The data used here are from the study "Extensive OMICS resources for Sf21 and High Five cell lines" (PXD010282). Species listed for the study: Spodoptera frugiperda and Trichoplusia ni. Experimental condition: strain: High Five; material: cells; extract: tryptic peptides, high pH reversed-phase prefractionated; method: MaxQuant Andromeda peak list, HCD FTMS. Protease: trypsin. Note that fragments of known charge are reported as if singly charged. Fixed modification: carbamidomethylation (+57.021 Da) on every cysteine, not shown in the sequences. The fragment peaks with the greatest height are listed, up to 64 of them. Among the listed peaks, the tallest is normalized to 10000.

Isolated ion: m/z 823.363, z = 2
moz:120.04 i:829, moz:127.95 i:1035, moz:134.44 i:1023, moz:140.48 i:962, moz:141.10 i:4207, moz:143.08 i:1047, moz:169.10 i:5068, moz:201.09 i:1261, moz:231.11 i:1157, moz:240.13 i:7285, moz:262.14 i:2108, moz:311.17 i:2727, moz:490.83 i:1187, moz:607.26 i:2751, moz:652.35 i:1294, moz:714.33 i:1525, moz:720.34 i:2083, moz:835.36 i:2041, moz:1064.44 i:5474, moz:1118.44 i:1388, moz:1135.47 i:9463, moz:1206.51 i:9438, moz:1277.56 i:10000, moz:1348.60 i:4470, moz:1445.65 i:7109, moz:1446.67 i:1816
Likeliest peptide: AEPAAAANDDLSEEDK
Confidence in the match: almost certain
Theoretical neutral mass: 1644.7115 Da
Cleavages seen: 10 of 15
Taxon: Trichoplusia ni
Observed mass: 1644.711 Da
Order taken from the database: A1-E2, N8-D9, S12-E14, D15-K16
Peak annotations: 141.10 -> internal-PA-CO; 143.08 -> internal-AA; 169.10 -> internal-PA; 201.09 -> b2; 240.13 -> internal-PAA; 262.14 -> y2; 311.17 -> internal-PAAA; 607.26 -> y5; 714.33 -> y14-H2O++; 720.34 -> y6; 835.36 -> y7; 1064.44 -> y9; 1118.44 -> y10-NH3; 1135.47 -> y10; 1206.51 -> y11; 1277.56 -> y12; 1348.60 -> y13; 1445.65 -> y14